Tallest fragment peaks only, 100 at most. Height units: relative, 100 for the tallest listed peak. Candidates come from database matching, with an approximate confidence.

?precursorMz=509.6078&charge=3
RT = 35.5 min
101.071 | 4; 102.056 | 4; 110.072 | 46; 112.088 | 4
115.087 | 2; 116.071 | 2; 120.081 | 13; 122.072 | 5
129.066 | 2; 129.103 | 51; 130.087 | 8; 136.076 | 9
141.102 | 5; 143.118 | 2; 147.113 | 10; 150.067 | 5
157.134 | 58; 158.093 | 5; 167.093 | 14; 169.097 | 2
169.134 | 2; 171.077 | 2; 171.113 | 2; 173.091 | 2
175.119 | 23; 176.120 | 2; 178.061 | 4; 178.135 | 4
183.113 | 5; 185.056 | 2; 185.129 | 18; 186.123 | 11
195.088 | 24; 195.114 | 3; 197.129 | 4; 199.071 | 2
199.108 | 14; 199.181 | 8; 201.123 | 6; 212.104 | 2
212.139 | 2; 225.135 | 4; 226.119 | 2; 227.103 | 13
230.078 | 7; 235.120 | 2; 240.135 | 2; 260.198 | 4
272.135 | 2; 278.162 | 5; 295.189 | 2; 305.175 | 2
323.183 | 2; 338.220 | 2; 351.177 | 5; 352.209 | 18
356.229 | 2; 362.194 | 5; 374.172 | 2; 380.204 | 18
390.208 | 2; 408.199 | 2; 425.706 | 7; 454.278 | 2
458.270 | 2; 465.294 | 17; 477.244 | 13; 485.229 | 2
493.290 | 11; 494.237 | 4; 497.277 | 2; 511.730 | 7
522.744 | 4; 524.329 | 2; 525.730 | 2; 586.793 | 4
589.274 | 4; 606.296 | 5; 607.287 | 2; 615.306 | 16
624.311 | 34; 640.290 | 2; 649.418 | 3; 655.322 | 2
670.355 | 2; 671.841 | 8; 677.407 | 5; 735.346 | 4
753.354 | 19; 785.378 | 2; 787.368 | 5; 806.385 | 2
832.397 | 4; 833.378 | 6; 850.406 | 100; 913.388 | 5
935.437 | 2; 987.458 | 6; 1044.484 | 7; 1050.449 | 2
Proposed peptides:
1. ALIGKGHPEFSTNR 99%
Formula: C67H107N21O20; Precursor error: +0.9 ppm; Source protein: Ubiquitin carboxyl-terminal hydrolase 5 (USP5, P45974); Protein positions: 419-432; Measured neutral mass: 1525.802 Da
Fragment assignments: 175.12 (y1), 390.21 (y3), 477.24 (y4), 624.31 (y5), 753.35 (y6), 850.41 (y7), 425.71 (y7++), 987.46 (y8), 494.24 (y8++), 1044.48 (y9), 522.74 (y9++), 586.79 (y10++), 615.31 (y11++), 671.84 (y12++), 185.13 (b2), 677.41 (b7), 158.09 (y1-NH3), 272.14 (y2-NH3), 606.30 (y5-H2O), 607.29 (y5-NH3), 735.35 (y6-H2O), 832.40 (y7-H2O), 833.38 (y7-NH3), 485.23 (y8-H2O++), 157.13 (a2), 649.42 (a7), 143.12 (int. IG-CO), 167.09 (int. GH-CO), 171.11 (int. IG), 186.12 (int. GK), 195.09 (int. GH), 199.11 (int. PE-CO), 227.10 (int. PE), 235.12 (int. HP), 323.18 (int. KGH), 356.23 (int. IGKG), 374.17 (int. PEF), 380.20 (int. GKGH), 102.06 (E immonium), 110.07 (H immonium), 112.09 (R-NH3 immonium), 120.08 (F immonium)

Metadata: The sample was taken from Homo sapiens. Sample details: material: peripheral blood mononuclear cells; treatment: inflammatory stimulation; extract: cytoplasmic protein fraction; method: Q Exactive, shotgun LC-MS/MS. Protein digestion was performed with trypsin. Fragmentation = HCD.